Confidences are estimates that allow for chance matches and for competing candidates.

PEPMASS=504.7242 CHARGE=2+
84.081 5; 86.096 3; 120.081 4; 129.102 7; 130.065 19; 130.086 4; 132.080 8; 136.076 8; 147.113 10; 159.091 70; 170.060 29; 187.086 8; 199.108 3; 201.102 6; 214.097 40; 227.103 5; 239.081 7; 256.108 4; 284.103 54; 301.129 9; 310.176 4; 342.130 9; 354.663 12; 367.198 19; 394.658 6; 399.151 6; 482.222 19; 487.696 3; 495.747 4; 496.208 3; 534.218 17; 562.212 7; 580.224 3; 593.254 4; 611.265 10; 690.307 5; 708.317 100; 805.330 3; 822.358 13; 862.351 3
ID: WNPEDGYK (prob. 0.99)
Mods: none | Formula: C46H61N11O15 | Cleavages seen: 7 of 7 | Order taken from the database: none
Annotated peaks: y1 (147.113); y2 (310.176); y3 (367.198); y4 (482.222); y5 (611.265); y6 (708.317); y6²⁺ (354.663); y7 (822.358); b2 (301.129); y1-H2O (129.102); y1-NH3 (130.086); y5-H2O (593.254); y6-H2O (690.307); y7-NH3 (805.330); b2-NH3 (284.103); precursor-NH3²⁺ (496.208); int PE-CO (199.108); int PE (227.103); int PED (342.130); int PEDG (399.151); int PEDGY (562.212); K-NH3 immonium (84.081); Y immonium (136.076); W immonium (159.091)

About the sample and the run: Species: Arabidopsis thaliana. The sample: genotype: DCS1 overexpression (YFP tag); treatment: immunoprecipitation bait DCS1 (YFP tag). Protease used: trypsin. Recorded with HCD fragmentation (instrument: Orbitrap Fusion).